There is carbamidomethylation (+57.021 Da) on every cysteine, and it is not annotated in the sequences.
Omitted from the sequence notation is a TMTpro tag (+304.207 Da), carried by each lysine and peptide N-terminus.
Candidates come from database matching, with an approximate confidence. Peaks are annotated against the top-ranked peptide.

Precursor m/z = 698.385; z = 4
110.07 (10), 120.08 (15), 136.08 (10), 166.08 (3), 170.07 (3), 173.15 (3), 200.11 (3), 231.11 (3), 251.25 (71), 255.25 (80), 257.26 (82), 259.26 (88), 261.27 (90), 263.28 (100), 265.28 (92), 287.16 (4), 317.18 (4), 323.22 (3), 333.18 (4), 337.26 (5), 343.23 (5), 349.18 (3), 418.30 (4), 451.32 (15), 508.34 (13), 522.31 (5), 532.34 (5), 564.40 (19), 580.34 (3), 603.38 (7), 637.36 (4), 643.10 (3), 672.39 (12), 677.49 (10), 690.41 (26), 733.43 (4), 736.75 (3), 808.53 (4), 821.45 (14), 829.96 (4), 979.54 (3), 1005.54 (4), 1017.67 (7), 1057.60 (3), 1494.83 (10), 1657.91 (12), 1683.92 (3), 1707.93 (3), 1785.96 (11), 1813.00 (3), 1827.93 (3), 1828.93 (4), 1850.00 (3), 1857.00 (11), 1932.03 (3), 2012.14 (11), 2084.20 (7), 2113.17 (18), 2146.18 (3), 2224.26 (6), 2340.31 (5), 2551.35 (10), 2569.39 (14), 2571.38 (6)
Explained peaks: y1+ at 451.32, y2+ at 508.34, y10+ at 1494.83, y11+ at 1657.91, y12+ at 1785.96, y13+ at 1857.00, b1+ at 418.30, b2+ at 532.34, b3+ at 603.38, b4+ at 690.41, b5+ at 821.45, b4-H2O+ at 672.39, Imm-F at 120.08, Imm-Y at 136.08
Interpretation: INASMLAQYIDRPVCFVGK, near certain, 99%
Modified residues: only the fixed ones
Elemental formula: C113[13C]14H206N28[15N]4O33S2
Source protein: Replication protein A 14 kDa subunit (Rpa3, G3HJH9)
Position in protein: 12-30
Residues the ladder does not order: I10-V17

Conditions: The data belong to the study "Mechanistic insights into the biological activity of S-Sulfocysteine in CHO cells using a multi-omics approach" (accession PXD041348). The sample was obtained from Cricetulus griseus. Experimental condition: run type: fraction series; strain: CHO-K1 GS; material: cells; extract: tryptic peptides, high pH reversed-phase fraction; fraction: fraction 4. Proteins were digested with trypsin. Note that the instrument was timsTOF Pro.